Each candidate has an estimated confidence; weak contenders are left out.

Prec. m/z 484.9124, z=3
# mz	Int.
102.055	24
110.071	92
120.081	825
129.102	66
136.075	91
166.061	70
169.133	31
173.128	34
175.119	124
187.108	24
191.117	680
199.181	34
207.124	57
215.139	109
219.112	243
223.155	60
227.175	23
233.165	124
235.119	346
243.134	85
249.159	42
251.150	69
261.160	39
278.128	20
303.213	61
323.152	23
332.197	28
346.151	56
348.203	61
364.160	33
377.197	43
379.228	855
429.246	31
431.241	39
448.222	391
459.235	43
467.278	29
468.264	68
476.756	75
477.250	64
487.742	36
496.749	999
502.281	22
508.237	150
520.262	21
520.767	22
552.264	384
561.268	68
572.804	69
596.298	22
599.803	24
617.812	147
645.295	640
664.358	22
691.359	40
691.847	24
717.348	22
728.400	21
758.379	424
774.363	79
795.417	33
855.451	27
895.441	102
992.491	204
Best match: AFIEPHIHMVCR 99%
PTMs: none
Monoisotopic mass: 1451.7166 Da
Error: -0.8 ppm
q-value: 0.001
Protein: TatD-related deoxyribonuclease (Amuc_0988, B2UQT2)
Species: Akkermansia muciniphila
Measured neutral mass: 1451.715 Da
Peaks accounted for:
* 102.055 = imm. E
* 110.071 = imm. H
* 120.081 = imm. F
* 175.119 = y1
* 191.117 = a2
* 207.124 = internal-PH-28
* 215.139 = internal-IE-28
* 219.112 = b2
* 223.155 = internal-HI-28
* 233.165 = internal-FI-28
* 235.119 = internal-PH
* 243.134 = internal-IE
* 251.150 = internal-HI
* 261.160 = internal-FI
* 278.128 = y2
* 323.152 = y5^2+
* 332.197 = b3
* 346.151 = internal-EPH-18
* 348.203 = internal-PHI
* 364.160 = internal-EPH
* 377.197 = y3
* 448.222 = y7^2+
* 496.749 = y8^2+
* 508.237 = y4
* 552.264 = y9-18^2+
* 561.268 = y9^2+
* 617.812 = y10^2+
* 645.295 = y5
* 758.379 = y6
* 895.441 = y7
* 992.491 = y8

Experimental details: organism=Akkermansia muciniphila ATCC BAA-835. Sample details: strain: MucT (ATCC BAA-835); material: cells; medium: basal medium; treatment: vehicle control; time: 21 h. The protease here was trypsin. Fragmentation was carried out by HCD, with Orbitrap Exploris 480 as the instrument.